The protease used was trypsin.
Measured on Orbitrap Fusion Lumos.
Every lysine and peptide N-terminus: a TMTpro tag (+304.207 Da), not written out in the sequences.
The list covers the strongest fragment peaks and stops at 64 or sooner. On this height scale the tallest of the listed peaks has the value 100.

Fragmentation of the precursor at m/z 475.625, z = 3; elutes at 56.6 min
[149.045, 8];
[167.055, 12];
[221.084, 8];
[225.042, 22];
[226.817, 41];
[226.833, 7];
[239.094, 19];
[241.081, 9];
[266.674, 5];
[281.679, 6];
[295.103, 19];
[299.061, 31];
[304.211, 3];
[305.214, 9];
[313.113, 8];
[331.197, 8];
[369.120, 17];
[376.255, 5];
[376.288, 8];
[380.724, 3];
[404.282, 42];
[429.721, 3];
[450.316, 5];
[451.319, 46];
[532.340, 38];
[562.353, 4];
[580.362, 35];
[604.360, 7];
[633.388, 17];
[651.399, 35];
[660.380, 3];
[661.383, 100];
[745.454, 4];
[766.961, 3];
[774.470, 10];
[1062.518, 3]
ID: VQELAEK, 99%
Chemical formula: C51[13C]14H111N11[15N]4O19 | Theoretical neutral mass: 1423.8532 Da | Intensity explained: 58% | Bonds covered: 6 of 6 | Observed mass: 1423.853 Da | Stretches of unproven order: none
Ion assignments:
ion	m/z
b3	661.383
y1	451.319
b1	404.282
b2	532.340
y2	580.362
y3	651.399
a3	633.388
b4	774.470
cleaved tag	305.214
a1	376.288
y2-H2O^2	281.679
y2-H2O	562.353